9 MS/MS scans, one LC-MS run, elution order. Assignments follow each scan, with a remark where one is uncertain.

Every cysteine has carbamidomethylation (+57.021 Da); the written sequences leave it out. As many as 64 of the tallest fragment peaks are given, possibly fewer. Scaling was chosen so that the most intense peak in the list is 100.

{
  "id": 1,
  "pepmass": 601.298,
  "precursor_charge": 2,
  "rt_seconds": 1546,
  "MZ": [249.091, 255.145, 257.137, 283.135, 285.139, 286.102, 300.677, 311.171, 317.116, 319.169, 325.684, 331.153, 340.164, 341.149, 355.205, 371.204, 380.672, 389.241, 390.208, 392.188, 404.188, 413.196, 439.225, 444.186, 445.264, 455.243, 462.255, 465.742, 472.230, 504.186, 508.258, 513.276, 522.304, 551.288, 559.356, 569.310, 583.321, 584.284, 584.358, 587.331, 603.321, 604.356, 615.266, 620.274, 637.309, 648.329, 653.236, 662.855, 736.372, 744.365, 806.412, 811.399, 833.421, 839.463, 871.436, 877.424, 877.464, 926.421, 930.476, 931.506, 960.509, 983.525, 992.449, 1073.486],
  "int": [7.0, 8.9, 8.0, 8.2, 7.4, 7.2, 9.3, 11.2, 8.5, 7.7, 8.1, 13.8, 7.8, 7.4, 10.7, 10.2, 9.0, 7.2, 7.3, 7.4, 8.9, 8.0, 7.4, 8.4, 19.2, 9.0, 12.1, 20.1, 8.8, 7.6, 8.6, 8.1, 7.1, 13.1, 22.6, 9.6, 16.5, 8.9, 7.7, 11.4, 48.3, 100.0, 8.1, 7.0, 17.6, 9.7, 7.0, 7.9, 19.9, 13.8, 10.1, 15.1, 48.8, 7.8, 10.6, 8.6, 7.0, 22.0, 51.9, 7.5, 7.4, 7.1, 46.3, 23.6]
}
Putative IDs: not identified

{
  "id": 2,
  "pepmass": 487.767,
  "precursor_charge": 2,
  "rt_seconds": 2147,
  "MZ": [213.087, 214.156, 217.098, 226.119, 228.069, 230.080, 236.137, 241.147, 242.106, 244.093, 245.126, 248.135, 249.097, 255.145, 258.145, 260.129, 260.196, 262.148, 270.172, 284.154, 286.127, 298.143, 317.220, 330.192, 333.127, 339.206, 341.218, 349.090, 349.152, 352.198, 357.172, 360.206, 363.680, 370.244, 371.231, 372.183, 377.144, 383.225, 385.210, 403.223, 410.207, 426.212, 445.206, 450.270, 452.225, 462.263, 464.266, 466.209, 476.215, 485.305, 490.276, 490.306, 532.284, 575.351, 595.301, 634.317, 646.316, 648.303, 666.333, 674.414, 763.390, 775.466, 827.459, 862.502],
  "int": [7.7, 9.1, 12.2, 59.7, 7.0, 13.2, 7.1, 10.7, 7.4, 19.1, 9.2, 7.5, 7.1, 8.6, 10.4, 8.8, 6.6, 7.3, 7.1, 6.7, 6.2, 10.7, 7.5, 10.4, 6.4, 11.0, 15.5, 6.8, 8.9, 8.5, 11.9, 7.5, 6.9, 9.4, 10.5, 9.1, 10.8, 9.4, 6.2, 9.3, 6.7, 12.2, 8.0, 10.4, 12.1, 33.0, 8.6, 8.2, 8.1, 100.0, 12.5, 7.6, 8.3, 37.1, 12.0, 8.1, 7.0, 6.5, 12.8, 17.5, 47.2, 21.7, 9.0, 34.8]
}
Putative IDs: none found

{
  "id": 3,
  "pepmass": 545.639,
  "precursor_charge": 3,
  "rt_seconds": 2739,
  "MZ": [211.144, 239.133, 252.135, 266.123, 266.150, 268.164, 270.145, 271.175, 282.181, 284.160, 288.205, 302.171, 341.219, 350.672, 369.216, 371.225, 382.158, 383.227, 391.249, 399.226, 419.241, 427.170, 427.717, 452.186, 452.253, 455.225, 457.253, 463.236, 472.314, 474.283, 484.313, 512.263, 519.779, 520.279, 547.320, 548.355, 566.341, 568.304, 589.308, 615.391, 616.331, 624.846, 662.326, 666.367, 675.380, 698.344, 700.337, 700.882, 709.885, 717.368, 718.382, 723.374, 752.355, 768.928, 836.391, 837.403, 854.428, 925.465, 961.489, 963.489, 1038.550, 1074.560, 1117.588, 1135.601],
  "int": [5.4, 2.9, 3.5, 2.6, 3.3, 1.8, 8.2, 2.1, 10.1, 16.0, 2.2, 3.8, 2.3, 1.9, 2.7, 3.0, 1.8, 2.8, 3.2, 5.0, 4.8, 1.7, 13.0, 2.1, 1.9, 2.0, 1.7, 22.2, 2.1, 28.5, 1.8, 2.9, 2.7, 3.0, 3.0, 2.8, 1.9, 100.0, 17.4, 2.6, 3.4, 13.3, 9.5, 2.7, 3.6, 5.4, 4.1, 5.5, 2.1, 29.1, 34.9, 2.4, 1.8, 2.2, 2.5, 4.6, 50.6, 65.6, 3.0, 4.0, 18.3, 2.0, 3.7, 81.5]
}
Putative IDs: not identified

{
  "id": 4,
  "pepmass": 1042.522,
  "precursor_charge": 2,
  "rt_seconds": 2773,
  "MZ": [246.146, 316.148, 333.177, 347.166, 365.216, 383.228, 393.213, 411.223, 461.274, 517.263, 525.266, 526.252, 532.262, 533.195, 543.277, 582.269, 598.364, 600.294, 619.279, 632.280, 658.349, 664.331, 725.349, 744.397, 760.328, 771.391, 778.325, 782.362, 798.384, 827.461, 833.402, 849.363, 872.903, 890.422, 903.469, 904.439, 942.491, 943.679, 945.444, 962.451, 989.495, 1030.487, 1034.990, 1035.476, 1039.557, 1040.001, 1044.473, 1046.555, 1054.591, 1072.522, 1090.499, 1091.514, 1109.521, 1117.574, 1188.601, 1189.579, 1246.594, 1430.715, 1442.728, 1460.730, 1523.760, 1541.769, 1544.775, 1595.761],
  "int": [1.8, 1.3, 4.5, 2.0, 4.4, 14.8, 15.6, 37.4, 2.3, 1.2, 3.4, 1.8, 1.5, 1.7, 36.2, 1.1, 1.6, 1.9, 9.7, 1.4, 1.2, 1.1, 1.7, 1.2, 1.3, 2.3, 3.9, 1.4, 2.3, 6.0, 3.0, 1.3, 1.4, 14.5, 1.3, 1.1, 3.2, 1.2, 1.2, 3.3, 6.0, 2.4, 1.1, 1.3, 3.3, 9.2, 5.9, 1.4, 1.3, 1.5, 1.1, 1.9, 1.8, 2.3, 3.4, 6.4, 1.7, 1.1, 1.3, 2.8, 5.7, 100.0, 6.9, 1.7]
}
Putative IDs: unknown

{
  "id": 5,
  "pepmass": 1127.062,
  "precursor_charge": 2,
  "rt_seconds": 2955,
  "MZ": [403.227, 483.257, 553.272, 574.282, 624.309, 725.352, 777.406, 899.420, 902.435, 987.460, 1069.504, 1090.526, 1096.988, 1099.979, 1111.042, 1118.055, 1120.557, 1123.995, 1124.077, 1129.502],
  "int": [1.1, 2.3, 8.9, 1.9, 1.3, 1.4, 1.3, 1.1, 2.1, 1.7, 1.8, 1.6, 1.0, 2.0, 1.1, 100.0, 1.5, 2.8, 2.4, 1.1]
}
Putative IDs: no reliable match

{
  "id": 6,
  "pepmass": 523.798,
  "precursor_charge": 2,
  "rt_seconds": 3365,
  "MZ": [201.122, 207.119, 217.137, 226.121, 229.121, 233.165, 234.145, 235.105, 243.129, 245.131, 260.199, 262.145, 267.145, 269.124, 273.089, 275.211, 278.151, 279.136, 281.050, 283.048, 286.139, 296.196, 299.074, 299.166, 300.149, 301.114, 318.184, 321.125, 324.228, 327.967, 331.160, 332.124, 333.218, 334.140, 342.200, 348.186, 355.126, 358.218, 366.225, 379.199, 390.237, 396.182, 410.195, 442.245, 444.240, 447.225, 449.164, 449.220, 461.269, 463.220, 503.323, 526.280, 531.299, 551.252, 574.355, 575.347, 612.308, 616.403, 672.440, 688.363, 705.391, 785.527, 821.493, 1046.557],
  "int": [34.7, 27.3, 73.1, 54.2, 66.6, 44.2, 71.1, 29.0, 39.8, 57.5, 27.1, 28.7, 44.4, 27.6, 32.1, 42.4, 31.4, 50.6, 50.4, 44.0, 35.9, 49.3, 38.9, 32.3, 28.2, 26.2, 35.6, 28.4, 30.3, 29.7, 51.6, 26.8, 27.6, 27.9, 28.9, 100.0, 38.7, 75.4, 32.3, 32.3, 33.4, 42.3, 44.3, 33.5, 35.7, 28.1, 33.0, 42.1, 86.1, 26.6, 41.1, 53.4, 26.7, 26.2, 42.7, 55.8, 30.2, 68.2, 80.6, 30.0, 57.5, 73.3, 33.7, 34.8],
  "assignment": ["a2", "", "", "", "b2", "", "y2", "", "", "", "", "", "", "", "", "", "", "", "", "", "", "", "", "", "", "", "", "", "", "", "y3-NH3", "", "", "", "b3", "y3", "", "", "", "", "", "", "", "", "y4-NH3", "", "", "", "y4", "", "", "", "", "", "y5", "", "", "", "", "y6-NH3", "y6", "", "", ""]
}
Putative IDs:
1. DLIMILNSK | 90%
Intensity explained: 22%

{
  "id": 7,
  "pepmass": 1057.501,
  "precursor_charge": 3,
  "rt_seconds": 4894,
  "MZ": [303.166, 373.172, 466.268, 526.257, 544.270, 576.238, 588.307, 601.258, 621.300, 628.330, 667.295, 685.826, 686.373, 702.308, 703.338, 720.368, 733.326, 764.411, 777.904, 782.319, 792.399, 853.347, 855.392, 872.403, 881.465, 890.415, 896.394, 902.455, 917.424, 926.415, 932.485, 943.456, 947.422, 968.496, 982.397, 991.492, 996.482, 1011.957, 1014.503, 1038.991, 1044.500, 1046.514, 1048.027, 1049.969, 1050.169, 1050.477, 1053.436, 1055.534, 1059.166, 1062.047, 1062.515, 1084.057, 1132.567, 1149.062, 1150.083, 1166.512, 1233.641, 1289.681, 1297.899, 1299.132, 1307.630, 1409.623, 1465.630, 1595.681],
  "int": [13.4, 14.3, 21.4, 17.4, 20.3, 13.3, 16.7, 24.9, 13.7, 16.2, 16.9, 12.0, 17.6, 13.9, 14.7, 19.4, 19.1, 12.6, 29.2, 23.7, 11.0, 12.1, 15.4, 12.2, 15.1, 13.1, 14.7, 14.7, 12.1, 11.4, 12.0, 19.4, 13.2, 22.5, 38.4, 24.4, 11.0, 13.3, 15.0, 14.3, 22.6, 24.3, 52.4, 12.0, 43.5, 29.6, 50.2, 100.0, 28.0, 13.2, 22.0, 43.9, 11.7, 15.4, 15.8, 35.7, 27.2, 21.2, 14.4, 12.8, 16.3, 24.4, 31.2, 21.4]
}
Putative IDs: no peptide assigned

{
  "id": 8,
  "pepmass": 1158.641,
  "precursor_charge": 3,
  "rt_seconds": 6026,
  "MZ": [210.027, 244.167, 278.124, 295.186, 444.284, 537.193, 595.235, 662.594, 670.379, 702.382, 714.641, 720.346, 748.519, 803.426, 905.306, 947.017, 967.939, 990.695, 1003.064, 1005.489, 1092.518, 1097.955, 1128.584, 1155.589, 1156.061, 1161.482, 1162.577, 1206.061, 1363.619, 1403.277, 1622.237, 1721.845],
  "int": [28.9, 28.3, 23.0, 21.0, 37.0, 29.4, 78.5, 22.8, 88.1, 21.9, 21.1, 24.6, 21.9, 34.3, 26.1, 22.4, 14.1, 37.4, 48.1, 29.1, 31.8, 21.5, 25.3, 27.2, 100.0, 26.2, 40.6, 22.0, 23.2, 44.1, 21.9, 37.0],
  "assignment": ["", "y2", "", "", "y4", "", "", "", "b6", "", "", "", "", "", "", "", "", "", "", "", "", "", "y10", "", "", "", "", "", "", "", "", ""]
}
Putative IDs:
1. IQLSEVPEDILNLSNLIILDLNQNSLQSIPK | 55%

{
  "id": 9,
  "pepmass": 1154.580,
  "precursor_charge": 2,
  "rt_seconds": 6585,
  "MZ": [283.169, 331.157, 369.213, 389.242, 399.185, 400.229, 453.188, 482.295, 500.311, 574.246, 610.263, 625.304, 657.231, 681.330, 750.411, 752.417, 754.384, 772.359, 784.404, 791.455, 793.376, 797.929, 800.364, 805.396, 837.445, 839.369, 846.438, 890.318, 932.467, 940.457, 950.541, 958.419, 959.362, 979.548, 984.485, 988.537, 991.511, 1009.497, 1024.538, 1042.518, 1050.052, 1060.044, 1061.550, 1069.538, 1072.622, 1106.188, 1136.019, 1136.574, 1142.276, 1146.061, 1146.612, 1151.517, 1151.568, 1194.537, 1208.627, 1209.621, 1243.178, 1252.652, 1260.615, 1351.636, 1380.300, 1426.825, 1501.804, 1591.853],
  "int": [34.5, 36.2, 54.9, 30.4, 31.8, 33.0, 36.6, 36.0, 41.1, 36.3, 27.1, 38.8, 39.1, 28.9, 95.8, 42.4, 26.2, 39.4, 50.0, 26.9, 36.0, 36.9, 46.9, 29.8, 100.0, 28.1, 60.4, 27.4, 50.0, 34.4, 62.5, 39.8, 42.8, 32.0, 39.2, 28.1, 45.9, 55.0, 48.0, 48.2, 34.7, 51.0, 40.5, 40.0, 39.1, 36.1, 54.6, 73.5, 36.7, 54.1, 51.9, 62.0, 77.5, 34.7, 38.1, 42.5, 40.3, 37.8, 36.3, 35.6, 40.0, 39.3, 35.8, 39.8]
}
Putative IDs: no confident match

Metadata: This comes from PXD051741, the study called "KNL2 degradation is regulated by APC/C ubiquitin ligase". Species of origin: Arabidopsis thaliana. GS-tagged KNL2 was affinity-purified on IgG magnetic beads from PSB-D cell extracts, separated by SDS-PAGE, and the gel lanes were sliced and digested in-gel with trypsin. Peptides were run on a C18 nanoLC coupled to a maXis plus UHR-QTOF with DDA and CID. The sample: extract: IgG bead affinity purification, in-gel tryptic digest. The protein sample was treated with trypsin for digestion. The experiment used maXis as its mass spectrometer.